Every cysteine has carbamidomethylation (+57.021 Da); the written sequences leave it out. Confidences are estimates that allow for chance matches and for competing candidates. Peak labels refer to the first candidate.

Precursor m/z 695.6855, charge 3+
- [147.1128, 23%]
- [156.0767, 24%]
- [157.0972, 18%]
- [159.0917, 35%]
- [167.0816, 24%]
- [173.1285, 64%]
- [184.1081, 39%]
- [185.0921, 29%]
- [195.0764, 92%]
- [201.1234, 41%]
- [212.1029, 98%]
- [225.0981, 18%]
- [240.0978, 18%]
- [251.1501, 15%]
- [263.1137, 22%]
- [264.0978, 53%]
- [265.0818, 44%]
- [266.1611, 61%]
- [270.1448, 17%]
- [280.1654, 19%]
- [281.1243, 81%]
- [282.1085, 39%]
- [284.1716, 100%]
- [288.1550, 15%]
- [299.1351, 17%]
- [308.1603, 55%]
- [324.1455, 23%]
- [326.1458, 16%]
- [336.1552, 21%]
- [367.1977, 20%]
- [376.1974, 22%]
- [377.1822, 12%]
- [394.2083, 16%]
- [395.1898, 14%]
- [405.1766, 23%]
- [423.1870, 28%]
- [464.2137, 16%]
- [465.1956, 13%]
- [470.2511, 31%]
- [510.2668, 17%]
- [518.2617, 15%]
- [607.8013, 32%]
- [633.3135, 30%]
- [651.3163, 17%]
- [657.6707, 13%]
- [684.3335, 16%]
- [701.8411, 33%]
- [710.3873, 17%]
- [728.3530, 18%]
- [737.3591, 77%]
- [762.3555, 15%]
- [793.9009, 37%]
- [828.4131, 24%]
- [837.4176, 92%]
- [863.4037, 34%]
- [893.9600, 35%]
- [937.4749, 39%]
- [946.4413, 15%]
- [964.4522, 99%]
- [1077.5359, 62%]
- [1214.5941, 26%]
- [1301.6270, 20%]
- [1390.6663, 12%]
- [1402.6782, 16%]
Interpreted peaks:
147.1128  y1+ +K
284.1716  y2+ +H
470.2511  y3+ +W
633.3135  y4+ +Y
762.3555  y5+ +E
863.4037  y6+ +T
964.4522  y7+ +T
1077.5359  y8+ +L
1214.5941  y9+ +H
607.8013  y9++
1301.6270  y10+ +S
651.3163  y10++
1402.6782  y11+ +T
701.8411  y11++
737.3591  y12++ +A
793.9009  y13++ +L
837.4176  y14++ +S
893.9600  y15++ +L
937.4749  y16++ +S
657.6707  y17+++ +P
212.1029  b2+ +NP
299.1351  b3+ +S
266.1611  y2-H2O+
946.4413  y7-H2O+
728.3530  y12-H2O++
828.4131  y14-H2O++
195.0764  b2-NH3+
281.1243  b3-H2O+
282.1085  b3-NH3+
394.2083  b4-H2O+
395.1898  b4-NH3+
184.1081  a2+
157.0972  int. PS-CO
167.0816  int. PS-H2O
173.1285  int. SL-CO
185.0921  int. PS
201.1234  int. SL
225.0981  int. SH
251.1501  int. HL
270.1448  int. SLS-H2O
288.1550  int. SLS
324.1455  int. WH
326.1458  int. TSH
159.0917  immonium W
Best candidate: NPSLSLATSHLTTEYWHK
Chance of being right: 99%
Chemical formula: C94H141N25O29
Calculated monoisotopic mass: 2084.0327 Da
Bonds covered: 17 of 17
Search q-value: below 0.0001
From protein: Bisucaberin biosynthesis protein C (bibC, B6EP94)
Position in protein: 207-224
Protein's organism: Aliivibrio salmonicida
Observed mass: 2084.035 Da

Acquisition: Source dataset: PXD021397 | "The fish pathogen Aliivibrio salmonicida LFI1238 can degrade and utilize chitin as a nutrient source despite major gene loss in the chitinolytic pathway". The sample was taken from Aliivibrio salmonicida LFI1238. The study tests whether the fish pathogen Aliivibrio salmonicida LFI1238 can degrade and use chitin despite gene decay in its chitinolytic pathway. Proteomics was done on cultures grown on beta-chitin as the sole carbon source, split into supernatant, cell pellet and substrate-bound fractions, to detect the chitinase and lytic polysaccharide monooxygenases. For digestion, trypsin was used. How were the spectra acquired? On Q Exactive, using HCD.